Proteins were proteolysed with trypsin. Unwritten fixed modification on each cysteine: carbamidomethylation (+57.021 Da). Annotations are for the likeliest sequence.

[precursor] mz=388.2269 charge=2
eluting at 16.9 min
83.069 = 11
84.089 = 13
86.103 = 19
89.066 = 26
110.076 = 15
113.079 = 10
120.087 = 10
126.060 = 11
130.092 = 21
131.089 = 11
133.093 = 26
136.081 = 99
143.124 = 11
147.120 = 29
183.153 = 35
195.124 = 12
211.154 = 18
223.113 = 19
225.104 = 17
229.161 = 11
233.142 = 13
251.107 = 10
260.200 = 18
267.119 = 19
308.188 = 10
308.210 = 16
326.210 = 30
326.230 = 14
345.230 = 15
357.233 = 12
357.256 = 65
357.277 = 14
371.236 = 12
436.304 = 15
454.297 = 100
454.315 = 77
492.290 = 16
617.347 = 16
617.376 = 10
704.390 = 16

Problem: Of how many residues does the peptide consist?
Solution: The peptide is 7 residues long.

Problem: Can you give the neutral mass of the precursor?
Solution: 774.439 Da [(m/z − 1.00728) × 2].

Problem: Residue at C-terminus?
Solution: K = lysine.

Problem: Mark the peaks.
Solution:
260.20 → y2
357.26 → y3
454.30 → y4
617.38 → y5
704.39 → y6

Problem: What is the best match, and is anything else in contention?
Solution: ASYPPIK [98%]

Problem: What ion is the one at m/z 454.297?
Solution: The annotation at m/z 454.297 is y4, which stands for the last 4 residues (PPIK), charge 1+.